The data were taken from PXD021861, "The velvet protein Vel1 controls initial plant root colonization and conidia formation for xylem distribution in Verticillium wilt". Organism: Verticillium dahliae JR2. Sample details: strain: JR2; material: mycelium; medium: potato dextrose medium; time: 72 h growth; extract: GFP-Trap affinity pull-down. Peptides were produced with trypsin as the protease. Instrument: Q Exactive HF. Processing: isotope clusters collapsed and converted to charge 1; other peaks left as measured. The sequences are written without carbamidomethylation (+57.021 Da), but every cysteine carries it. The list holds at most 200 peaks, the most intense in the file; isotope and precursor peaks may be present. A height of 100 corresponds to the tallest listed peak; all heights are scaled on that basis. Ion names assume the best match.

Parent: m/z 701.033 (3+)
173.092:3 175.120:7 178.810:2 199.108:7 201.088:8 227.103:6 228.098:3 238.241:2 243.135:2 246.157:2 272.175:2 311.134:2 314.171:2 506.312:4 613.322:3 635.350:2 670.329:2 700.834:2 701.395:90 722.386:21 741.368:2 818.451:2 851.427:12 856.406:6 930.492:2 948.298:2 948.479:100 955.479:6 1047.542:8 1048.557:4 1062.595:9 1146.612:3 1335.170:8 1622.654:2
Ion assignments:
173.09  a2
175.12  y1
199.11  internal PE-CO
201.09  b2
227.10  internal PE
243.14  internal EL
246.16  y2
314.17  b3
506.31  y4
613.32  b6
635.35  y5
670.33  b7
722.39  y6
741.37  b8
851.43  y7
856.41  b9
948.48  y8
955.48  b10
1047.54  y9
1146.61  y10
Best hit: AELEGLGADVVVPESEFLAR (0.99)
PTMs: none
Formula: C93H149N23O32
Backbone bonds with an ion: 15 of 19
From protein: enoyl-[acyl-carrier-protein] reductase (BJF96_g7845, A0A2J8CNX6)
Location: 260-279
Species: Verticillium dahliae